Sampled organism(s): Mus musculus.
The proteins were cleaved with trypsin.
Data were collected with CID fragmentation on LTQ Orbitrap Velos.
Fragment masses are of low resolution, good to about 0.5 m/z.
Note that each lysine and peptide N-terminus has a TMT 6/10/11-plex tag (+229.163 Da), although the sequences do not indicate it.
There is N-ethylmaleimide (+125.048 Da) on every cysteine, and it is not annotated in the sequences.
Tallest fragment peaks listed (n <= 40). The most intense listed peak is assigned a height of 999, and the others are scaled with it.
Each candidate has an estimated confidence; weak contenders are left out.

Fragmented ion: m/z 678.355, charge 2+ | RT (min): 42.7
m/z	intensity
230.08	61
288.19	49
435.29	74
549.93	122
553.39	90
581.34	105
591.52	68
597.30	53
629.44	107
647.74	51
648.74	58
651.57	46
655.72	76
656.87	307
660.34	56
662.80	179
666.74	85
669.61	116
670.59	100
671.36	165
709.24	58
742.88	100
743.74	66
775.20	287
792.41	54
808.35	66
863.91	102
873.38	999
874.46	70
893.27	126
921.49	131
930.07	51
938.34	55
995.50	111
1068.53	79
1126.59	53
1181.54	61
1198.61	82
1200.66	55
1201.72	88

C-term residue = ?
R = arginine.

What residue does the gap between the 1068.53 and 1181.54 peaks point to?
Delta = 113.01; match: leucine or isoleucine (L/I) (residue mass 113.08).

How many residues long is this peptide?
Length: 9 residues.

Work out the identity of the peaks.
288.19 y2; 435.29 y3; 995.50 y8; 581.34 b3; 792.41 b5; 921.49 b6; 1068.53 b7; 1181.54 b8; 553.39 a3; 669.61 p-H2O(2+)

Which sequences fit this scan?
MGYPNEFLR - almost certain, 99%

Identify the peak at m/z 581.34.
The annotation at m/z 581.34 is b3, which stands for the first 3 residues (MGY), charge 1+.